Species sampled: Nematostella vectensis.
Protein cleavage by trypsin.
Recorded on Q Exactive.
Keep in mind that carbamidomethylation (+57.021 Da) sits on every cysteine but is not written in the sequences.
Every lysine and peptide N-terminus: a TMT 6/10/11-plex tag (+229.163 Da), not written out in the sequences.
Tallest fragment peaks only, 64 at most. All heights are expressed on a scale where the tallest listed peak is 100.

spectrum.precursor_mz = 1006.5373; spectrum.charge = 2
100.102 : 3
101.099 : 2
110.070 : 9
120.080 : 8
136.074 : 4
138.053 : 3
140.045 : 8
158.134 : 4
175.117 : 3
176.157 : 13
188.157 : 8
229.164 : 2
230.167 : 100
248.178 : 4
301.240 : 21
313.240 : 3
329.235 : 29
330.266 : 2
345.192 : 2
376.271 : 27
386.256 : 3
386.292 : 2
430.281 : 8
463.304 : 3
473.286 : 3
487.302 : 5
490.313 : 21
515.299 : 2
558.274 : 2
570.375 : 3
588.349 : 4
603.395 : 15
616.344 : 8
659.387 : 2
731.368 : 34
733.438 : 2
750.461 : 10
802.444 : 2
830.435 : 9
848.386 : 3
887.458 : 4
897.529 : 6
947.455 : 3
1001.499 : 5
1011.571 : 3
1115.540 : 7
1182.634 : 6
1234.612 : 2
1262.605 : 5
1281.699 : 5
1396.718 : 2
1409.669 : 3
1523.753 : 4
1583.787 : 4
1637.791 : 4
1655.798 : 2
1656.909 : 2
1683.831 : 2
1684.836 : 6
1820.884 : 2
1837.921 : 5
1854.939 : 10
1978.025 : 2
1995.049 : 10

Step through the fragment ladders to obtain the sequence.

Precursor: m/z 1006.5373; charge: 2+; neutral mass: 2011.060 Da.

Stepping through the y ions from the C-terminus, beginning from water plus a proton (19.018):
y1 376.271: +357.253 = K(+229.16)
y2 490.313: +114.042 = N
y3 603.395: +113.082 = L/I
y4 750.461: +147.066 = F
y5 897.529: +147.068 = F
y6 1011.571: +114.042 = N
y8 1182.634: +171.063 = a gap consistent with G + N
y9 1281.699: +99.065 = V
y10 1396.718: +115.019 = D
y ion 1683.831: +287.113 = a gap consistent with T + W
From the last y ion to the intact peptide (MH+): 328.24 = V with the terminal +229.16

b-ion series, N-terminus onward, starting at 1.007 (a proton):
b1 329.235: +328.228 = V with the terminal +229.16
b2 430.281: +101.046 = T
b3 487.302: +57.021 = G
b4 616.344: +129.042 = E
b5 731.368: +115.024 = D
b6 830.435: +99.067 = V
b7 887.458: +57.023 = G
b8 1001.499: +114.041 = N
b9 1115.540: +114.041 = N
b10 1262.605: +147.065 = F
b11 1409.669: +147.064 = F
End of the b ladder to MH+ - H2O: 584.39 = an unresolved gap

We match the spectrum to VTGEDVGNNFFLNK, calculated mass 2011.078 Da. The masses do not tell L from I, so that choice is not read from the ladders.

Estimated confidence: confident
Assignments:
120.08: imm F
230.17: cleaved tag
301.24: a(1)
329.24: b(1)
376.27: y(1)
430.28: b(2)
473.29: y(2)-NH3
487.30: b(3)
490.31: y(2)
588.35: a(4)
603.40: y(3)
616.34: b(4)
731.37: b(5)
733.44: y(4)-NH3
750.46: y(4)
802.44: a(6)
830.44: b(6)
887.46: b(7)
897.53: y(5)
1001.50: b(8)
1011.57: y(6)
1115.54: b(9)
1182.63: y(8)
1234.61: a(10)
1262.61: b(10)
1281.70: y(9)
1396.72: y(10)
1409.67: b(11)
1683.83: y(13)